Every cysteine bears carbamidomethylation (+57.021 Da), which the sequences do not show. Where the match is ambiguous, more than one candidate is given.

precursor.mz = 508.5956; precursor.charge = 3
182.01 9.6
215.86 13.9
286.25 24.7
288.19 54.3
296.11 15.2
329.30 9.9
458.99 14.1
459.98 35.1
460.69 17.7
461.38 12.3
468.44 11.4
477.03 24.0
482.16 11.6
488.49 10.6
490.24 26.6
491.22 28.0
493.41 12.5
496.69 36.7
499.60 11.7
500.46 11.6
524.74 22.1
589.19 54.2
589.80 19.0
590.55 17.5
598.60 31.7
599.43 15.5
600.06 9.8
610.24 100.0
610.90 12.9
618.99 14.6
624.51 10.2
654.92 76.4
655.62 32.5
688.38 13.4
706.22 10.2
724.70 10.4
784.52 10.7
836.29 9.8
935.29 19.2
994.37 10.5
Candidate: NTIDKYTVEGDLR, probability 0.99
Elemental formula: C65H106N18O24 | Share of listed intensity explained: 51% | Bonds covered: 7 of 12 | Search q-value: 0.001 | Neutral mass: 1522.765 Da
Ions assigned: 610.24 b11-18(2+) or b11-17(2+); 654.92 y11(2+); 288.19 y2; 589.19 y5; 459.98 y4; 598.60 y10(2+); 477.03 y8(2+); 935.29 b8 or y8-17; 618.99 b11(2+); 215.86 b2; 688.38 y6; 468.44 b8(2+); 836.29 b7

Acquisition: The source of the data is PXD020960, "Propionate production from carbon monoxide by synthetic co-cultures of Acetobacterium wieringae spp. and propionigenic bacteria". Organisms in this study: Acetobacterium wieringae and Anaerotignum neopropionicum DSM 3847. Conditions of this sample: strain: Acetobacterium wieringae strain JM + Anaerotignum neopropionicum DSM 3847; material: cell pellet; treatment: carbon monoxide with 20 mM acetate; medium: basal medium with 1 mM formate, 0.1 g/L yeast extract, 20 mM acetate, CO/N2/CO2 (50:30:20) headspace; time: day 15; extract: SDS lysate, in-gel trypsin digest; fraction: gel slice 4. Protein digestion was performed with trypsin. Fragment spectra were generated by CID and measured on LTQ Orbitrap. Fragment tolerance: 0.5 m/z.